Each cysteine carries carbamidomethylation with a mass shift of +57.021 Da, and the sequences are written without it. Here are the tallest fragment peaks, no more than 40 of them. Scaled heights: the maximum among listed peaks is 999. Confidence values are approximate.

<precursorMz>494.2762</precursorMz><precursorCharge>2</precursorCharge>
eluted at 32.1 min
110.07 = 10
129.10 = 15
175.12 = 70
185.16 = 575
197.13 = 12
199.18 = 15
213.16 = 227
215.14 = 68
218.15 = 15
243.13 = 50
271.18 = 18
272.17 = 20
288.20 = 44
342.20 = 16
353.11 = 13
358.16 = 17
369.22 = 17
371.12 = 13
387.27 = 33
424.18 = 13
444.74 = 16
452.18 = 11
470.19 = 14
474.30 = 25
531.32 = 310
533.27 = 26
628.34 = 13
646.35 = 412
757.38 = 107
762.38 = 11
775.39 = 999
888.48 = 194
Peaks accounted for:
175.12: y1
288.20: y2
387.27: y3
474.30: y4
531.32: y5
646.35: y6
775.39: y7
888.48: y8
444.74: y8++
213.16: b2
342.20: b3
271.18: y2-NH3
628.34: y6-H2O
757.38: y7-H2O
185.16: a2
215.14: int. LE-CO
243.13: int. LE
358.16: int. LED
Leading candidate: VLEDGSVLR
Probability: 99%
Mods: none; Chemical formula: C42H74N12O15; Explained intensity: 94%; Bonds covered: 8 of 8; From protein: Multifunctional protein CAD (CAD, P27708); Location: 5-13; Protein's organism: Homo sapiens; Precursor neutral mass: 986.538 Da; Order taken from the database: none

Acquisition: In terms of species, the sample is from Homo sapiens. Dissociation method: HCD.